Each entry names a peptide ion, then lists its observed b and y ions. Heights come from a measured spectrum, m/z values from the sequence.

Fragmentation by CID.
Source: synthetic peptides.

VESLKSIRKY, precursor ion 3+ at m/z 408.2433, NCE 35
182.08, 3.0 <y1> | 229.12, 9.0 <b2> |
316.15, 1.0 <b3> | 333.70, 2.0 <y5++> |
397.75, 4.0 <y6++> | 454.29, 3.0 <y7++> |
497.81, 100.0 <y8++> | 521.32, 4.0 <b9++> |
562.33, 45.0 <y9++> | 666.39, 2.0 <y5>

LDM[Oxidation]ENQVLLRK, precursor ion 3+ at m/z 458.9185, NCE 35
229.12, 9.0 <b2> | 265.19, 3.0 <y4++> |
314.73, 2.0 <y5++> | 376.15, 2.0 <b3> |
416.30, 9.0 <y3> | 435.78, 7.0 <y7++> |
500.30, 14.0 <y8++> | 529.38, 23.0 <y4> |
573.82, 59.0 <y9++> | 614.82, 2.0 <b10++> |
619.24, 2.0 <b5> | 628.45, 6.0 <y5> |
631.33, 100.0 <y10++> | 747.30, 9.0 <b6> |
846.37, 2.0 <b7>

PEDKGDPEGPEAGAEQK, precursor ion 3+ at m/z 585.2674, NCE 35
227.10, 19.0 <b2> | 266.64, 2.0 <y5++> |
275.17, 11.0 <y2> | 321.64, 11.0 <b6++> |
342.13, 6.0 <b3> | 370.17, 3.0 <b7++> |
404.21, 3.0 <y3> | 415.21, 81.0 <y8++> |
434.69, 46.0 <b8++> | 443.72, 39.0 <y9++> |
463.20, 24.0 <b9++> | 470.22, 5.0 <b4> |
475.25, 7.0 <y4> | 511.72, 9.0 <b10++> |
527.25, 5.0 <b5> | 532.27, 67.0 <y5> |
556.76, 95.0 <y11++> | 576.25, 33.0 <b11++> |
603.31, 62.0 <y6> | 611.76, 40.0 <b12++> |
640.28, 7.0 <b13++> | 642.27, 100.0 <b6> |
642.79, 26.0 <y13++> | 675.79, 7.0 <b14++> |
706.84, 4.0 <y14++> | 732.35, 18.0 <y7> |
739.33, 2.0 <b7> | 740.32, 28.0 <b15++> |
764.35, 39.0 <y15++> | 804.34, 11.0 <b16++> |
828.87, 13.0 <y16++> | 829.41, 43.0 <y8> |
868.37, 49.0 <b8> | 886.43, 42.0 <y9> |
925.39, 41.0 <b9> | 1015.47, 2.0 <y10> |
1112.52, 7.0 <y11> | 1151.49, 1.0 <b11>

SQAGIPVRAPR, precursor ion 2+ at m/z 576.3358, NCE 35
175.12, 15.4 <y1> | 216.10, 35.9 <b2> |
272.17, 15.4 <y2> | 287.14, 12.8 <b3> |
343.21, 30.8 <y3> | 344.16, 38.5 <b4> |
348.22, 43.6 <y6++> | 404.76, 30.8 <y7++> |
433.27, 17.9 <y8++> | 440.75, 5.1 <b9++> |
457.24, 20.5 <b5> | 468.79, 48.7 <y9++> |
489.28, 7.7 <b10++> | 499.31, 10.3 <y4> |
532.82, 20.5 <y10++> | 554.29, 28.2 <b6> |
598.38, 5.1 <y5> | 653.36, 20.5 <b7> |
695.43, 100.0 <y6> | 809.46, 23.1 <b8> |
865.54, 10.3 <y8> | 880.50, 15.4 <b9> |
936.57, 10.3 <y9> | 977.55, 20.5 <b10>

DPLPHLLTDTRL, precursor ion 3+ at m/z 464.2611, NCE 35
195.13, 2.0 <y3++> | 213.09, 6.0 <b2> |
303.17, 3.0 <y5++> | 326.17, 16.0 <b3> |
337.19, 6.0 <b6++> | 359.71, 3.0 <y6++> |
389.25, 18.0 <y3> | 393.73, 26.0 <b7++> |
416.25, 2.0 <y7++> | 444.25, 7.0 <b8++> |
484.78, 11.0 <y8++> | 501.77, 10.0 <b9++> |
504.28, 5.0 <y4> | 533.31, 100.0 <y9++> |
552.29, 2.0 <b10++> | 560.28, 5.0 <b5> |
589.85, 29.0 <y10++> | 605.33, 18.0 <y5> |
638.37, 2.0 <y11++> | 673.37, 4.0 <b6> |
718.41, 6.0 <y6> | 786.45, 2.0 <b7> |
831.49, 3.0 <y7>

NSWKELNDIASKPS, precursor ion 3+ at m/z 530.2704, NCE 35
202.08, 4.0 <b2> | 203.10, 11.0 <y2> |
245.14, 2.0 <y5++> | 301.68, 6.0 <y6++> |
331.20, 4.0 <y3> | 359.19, 3.0 <y7++> |
379.70, 1.0 <b6++> | 388.16, 7.0 <b3> |
416.21, 6.0 <y8++> | 418.23, 21.0 <y4> |
436.72, 4.0 <b7++> | 472.76, 7.0 <y9++> |
489.27, 100.0 <y5> | 494.23, 40.0 <b8++> |
516.26, 7.0 <b4> | 537.28, 12.0 <y10++> |
550.77, 30.0 <b9++> | 586.29, 15.0 <b10++> |
601.32, 17.0 <y11++> | 602.35, 15.0 <y6> |
629.81, 5.0 <b11++> | 645.30, 2.0 <b5> |
693.85, 38.0 <b12++> | 717.38, 7.0 <y7> |
737.88, 4.0 <y13++> | 742.38, 22.0 <b13++> |
758.38, 4.0 <b6> | 831.42, 2.0 <y8> |
872.43, 4.0 <b7> | 944.50, 2.0 <y9> |
987.45, 18.0 <b8>